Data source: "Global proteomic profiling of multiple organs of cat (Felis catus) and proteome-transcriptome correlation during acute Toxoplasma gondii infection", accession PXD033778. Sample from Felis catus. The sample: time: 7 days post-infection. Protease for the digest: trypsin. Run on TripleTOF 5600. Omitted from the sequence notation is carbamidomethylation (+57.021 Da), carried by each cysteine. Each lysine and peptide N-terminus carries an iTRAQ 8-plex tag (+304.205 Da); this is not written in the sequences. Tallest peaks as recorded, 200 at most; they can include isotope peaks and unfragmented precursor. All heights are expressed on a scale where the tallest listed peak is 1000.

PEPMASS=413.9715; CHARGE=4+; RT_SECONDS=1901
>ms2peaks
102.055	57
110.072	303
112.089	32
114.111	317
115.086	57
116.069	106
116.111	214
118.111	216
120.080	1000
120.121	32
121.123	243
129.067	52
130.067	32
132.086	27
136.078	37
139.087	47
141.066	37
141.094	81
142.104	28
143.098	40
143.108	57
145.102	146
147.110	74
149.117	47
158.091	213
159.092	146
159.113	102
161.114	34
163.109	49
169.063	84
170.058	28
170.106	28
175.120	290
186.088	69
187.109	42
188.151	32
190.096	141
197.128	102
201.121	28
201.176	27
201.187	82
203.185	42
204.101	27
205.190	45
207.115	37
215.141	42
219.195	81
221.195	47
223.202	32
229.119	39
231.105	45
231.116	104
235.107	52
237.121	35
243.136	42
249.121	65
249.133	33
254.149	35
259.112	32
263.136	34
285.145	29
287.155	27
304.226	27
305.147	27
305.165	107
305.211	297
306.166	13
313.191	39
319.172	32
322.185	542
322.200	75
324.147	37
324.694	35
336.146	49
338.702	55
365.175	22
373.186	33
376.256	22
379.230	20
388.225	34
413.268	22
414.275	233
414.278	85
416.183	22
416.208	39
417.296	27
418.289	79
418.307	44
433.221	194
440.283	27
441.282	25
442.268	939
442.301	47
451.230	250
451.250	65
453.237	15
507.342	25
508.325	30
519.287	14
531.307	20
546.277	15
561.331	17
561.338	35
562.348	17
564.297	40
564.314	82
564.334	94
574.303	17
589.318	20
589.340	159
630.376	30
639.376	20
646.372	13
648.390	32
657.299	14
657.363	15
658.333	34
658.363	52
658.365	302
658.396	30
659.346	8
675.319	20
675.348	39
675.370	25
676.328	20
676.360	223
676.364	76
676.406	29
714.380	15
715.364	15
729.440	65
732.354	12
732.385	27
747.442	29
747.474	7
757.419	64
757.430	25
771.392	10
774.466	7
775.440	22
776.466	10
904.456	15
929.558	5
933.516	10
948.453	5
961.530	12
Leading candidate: HFSVEGQLEFR (confident)
Mods: only the fixed ones | Molecular formula: C68[13C]7H113N20[15N]O21 | Share of listed intensity explained: 46% | Bond coverage: 8 of 10 | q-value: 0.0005 | Measured neutral mass: 1651.857 Da | Order not shown by the fragments: E5-Q7
Peak labels: 102.055 is imm(E), 110.072 is imm(H), 114.111 is reporter, 116.111 is reporter, 118.111 is reporter, 120.121 is reporter, 121.123 is reporter, 158.091 is y1-17, 159.113 is internal SV-28, 175.120 is y1, 186.088 is internal GQ, 187.109 is internal SV, 207.115 is internal FS-28, 229.119 is internal VE, 235.107 is internal FS, 243.136 is internal LE, 305.165 is y2-17, 305.211 is tag ion, 306.166 is y2-17 M+1, 322.185 is y2, 388.225 is b4^2+, 433.221 is y3-18, 442.268 is b1, 451.230 is y3, 561.338 is a2, 564.314 is y4, 589.340 is b2, 648.390 is a3, 658.363 is b3-18, 675.348 is y5-17, 676.364 is b3, 732.354 is y6-17, 747.442 is a4, 757.430 is b4-18, 775.440 is b4